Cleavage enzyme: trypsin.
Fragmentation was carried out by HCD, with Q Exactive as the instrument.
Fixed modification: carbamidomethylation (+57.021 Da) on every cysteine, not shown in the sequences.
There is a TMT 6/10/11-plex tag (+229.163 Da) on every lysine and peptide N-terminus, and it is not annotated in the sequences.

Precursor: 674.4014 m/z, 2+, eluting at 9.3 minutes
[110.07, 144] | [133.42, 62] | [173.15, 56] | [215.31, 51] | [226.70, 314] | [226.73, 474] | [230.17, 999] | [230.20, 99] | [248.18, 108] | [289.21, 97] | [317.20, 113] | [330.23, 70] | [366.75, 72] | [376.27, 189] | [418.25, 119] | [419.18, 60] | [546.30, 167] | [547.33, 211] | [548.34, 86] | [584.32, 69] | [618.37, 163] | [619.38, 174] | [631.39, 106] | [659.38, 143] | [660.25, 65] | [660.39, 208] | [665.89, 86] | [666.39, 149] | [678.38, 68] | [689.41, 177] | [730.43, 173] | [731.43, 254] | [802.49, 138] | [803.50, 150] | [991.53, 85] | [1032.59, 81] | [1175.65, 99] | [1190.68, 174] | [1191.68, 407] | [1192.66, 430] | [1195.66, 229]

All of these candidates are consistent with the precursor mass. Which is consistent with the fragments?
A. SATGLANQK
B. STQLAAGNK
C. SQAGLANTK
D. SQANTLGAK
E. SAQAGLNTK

The answer is B, STQLAAGNK.

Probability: 99%
Fragment matches:
ion	m/z
y1	376.27
y3	547.33
y4	618.37
y5	689.41
y6	802.49
b1	317.20
b2	418.25
b3	546.30
b4	659.38
b5	730.43
a1	289.21
a4	631.39
p-NH3(2+)	665.89
cleaved tag	230.17